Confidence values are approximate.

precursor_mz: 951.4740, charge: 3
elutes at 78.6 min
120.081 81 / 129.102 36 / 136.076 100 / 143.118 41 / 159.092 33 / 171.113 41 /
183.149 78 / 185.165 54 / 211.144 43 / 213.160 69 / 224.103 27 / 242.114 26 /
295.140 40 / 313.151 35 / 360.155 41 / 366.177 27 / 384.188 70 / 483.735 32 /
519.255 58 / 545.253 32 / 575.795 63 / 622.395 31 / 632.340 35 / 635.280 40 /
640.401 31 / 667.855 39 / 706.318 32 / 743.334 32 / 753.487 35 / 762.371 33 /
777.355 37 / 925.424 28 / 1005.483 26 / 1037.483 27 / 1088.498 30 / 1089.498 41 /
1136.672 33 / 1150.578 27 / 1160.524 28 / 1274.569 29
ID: RPDTLDNPGALLALMWYYSTQGQGGK (fairly confident)
PTMs: none | Elemental formula: C127H194N34O39S | Theoretical neutral mass: 2851.3963 Da | Precursor error: +1.4 ppm | Explained intensity: 35% | Measured neutral mass: 2851.400 Da | Residues the ladder does not order: R1-G9, L14-M15, S19-K26
Assigned peaks:
- 762.371: y(8)
- 925.424: y(9)
- 1088.498: y(10)
- 1274.569: y(11)
- 483.735: b(9)^2+
- 1037.483: b(10)
- 519.255: b(10)^2+
- 1150.578: b(11)
- 575.795: b(11)^2+
- 632.340: b(12)^2+
- 667.855: b(13)^2+
- 129.102: y(1)-18
- 136.076: imm(Y)
- 159.092: imm(W)

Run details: Digested with trypsin. These are HCD spectra acquired on Orbitrap Exploris 480.